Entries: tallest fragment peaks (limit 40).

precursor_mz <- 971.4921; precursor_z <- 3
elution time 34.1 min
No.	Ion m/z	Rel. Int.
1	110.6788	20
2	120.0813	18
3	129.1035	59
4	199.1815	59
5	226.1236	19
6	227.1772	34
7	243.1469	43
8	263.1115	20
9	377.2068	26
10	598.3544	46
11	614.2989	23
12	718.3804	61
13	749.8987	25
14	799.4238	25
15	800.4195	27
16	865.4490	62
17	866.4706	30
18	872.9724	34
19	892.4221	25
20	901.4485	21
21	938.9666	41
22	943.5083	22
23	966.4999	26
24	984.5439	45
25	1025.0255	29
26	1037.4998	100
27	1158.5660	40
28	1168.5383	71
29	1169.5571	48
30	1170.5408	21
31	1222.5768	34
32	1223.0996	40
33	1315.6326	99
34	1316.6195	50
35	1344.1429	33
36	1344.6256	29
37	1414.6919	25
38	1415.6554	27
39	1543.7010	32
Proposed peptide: LINKETGEVKEQEVFMGDFPLMTEK (confidence 0.99)
Elemental formula: C129H206N30O42S2
Mass error: +6.8 ppm
Matched intensity: 54%
Bonds covered: 12 of 24
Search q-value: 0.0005
Neutral mass: 2911.454 Da
Residues the ladder does not order: N3-K4, T6-V9, K10-Q12, G17-D18, P20-M22, T23-K25
Marked peaks: y9+ (1037.4998), y10+ (1168.5383), y7+ (865.4490), y6+ (718.3804), y1-H2O+ (129.1035), a2+ (199.1815), b5+ (598.3544), b9+ (984.5439), internal NK (243.1469), b2+ (227.1772), b15++ (872.9724), y21++ (1222.5768), y13+ (1543.7010), y3+ (377.2068), b14++ (799.4238), y12+ (1414.6919), b13++ (749.8987), imm F (120.0813)

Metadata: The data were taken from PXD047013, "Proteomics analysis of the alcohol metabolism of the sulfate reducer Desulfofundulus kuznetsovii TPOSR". Source species: Desulfofundulus sp. TPOSR. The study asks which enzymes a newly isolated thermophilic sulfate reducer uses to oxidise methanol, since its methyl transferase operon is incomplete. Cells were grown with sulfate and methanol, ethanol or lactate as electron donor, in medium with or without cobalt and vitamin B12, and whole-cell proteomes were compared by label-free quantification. Recorded for this sample: strain: TPOSR (DSM 110707); genome: GCF_011393055.1; material: cells; time: mid-exponential phase. Enzyme: trypsin. Measured on Orbitrap Exploris 480 (HCD).